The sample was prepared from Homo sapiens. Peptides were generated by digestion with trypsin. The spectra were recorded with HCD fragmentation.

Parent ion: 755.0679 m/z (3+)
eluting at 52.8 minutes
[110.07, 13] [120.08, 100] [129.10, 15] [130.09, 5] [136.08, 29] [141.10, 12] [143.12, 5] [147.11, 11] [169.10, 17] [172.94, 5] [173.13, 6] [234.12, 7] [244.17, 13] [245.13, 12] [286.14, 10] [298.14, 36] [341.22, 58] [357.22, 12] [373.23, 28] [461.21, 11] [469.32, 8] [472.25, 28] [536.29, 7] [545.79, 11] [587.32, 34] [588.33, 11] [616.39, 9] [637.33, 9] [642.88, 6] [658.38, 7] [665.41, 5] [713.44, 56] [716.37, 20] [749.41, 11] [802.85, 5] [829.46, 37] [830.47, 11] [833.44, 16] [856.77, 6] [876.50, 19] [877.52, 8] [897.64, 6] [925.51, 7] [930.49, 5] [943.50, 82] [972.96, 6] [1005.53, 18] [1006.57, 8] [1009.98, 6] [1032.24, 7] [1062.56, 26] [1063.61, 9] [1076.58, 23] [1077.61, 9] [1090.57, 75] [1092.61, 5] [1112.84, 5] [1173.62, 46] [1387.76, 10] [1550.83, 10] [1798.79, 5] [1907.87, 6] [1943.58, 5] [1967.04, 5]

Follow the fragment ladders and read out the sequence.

For precursor m/z 755.0679 and charge 3+: neutral mass 2262.182 Da.

y ions read from the C-terminal end; the starting point is water plus a proton (19.018):
y1 147.11: +128.09 = K
y2 244.17: +97.06 = P
y3 341.22: +97.05 = P
y4 469.32: +128.10 = K
y5 616.39: +147.07 = F
y6 713.44: +97.05 = P
y7 876.50: +163.06 = Y
y8 1005.53: +129.03 = E
y9 1076.58: +71.05 = A
y10 1173.62: +97.04 = P
The whole peptide (MH+) lies 1089.57 above the last y ion, matching a stretch of undetermined residues

b series, reading in from the N-terminus, initial value a proton (1.007):
b? 716.37: +715.36 = a stretch of undetermined residues
b? 829.46: +113.09 = L/I
b? 943.50: +114.04 = N
b? 1090.57: +147.07 = F

Combined: [gap 715.36]LNFPAEYPFKPPK. These steps give only the mass of each gap. I and L are not distinguished.

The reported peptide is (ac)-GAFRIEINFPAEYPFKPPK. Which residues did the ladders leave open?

(ac)-GAFRIE accounts for the 715.36 gap (calc. 715.365).
Peptide mass: 2262.184 Da (calculated).

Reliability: 0.99
Fragment assignments: imm F (120.08) | b8 (943.50) | b9 (1090.57) | y3 (341.22) | y6 (713.44) | y10 (1173.62) | b7 (829.46) | internal PAE (298.14) | y10^2 (587.32) | imm Y (136.08) | b8^2 (472.25) | internal PFK (373.23) | y9 (1076.58) | b6 (716.37) | y7 (876.50) | y8 (1005.53) | internal PA (169.10) | y1-H2O (129.10) | y2 (244.17) | internal FP (245.13) | y6^2 (357.22) | internal PA-CO (141.10) | y1 (147.11) | internal PAEY (461.21) | b9^2 (545.79) | y5 (616.39) | y4 (469.32) | y1-NH3 (130.09)